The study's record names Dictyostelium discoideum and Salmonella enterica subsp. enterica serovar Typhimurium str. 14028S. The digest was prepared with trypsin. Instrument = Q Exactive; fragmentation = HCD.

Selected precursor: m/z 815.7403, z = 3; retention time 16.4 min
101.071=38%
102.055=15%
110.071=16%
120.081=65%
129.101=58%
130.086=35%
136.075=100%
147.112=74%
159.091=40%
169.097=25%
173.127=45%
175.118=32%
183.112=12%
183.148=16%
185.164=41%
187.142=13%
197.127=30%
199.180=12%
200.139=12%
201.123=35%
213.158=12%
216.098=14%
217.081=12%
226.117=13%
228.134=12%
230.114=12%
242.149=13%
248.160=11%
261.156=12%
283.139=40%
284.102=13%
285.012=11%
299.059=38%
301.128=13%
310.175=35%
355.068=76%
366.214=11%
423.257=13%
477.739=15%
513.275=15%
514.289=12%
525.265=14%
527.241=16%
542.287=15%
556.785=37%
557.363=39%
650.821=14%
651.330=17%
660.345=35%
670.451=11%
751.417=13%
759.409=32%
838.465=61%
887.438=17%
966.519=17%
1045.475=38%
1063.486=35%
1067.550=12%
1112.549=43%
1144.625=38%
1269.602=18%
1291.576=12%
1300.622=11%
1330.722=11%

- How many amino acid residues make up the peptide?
  Residues: 21.

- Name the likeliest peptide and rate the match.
  VLYHFVGC(+57.02)SIDSTQSTNILYK
Confidence: 0.99
Not ruled out: none found

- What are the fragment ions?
  101.071: imm Q | 110.071: imm H | 120.081: imm F | 129.101: y1-H2O | 130.086: y1-NH3 | 136.075: imm Y | 147.112: y1 | 185.164: a2 | 213.158: b2 | 310.175: y2 | 423.257: y3 | 513.275: b4 | 660.345: b5 | 759.409: b6 | 838.465: y7 | 966.519: y8 | 1045.475: b9-H2O | 1063.486: b9

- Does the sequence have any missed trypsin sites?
  Missed cleavages: none.

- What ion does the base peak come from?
  The ion observed at m/z 136.075 is imm Y. It represents the immonium ion of tyrosine.

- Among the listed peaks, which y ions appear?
  y1, y2, y3, y7 and y8.

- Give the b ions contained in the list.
  b2, b4, b5, b6 and b9.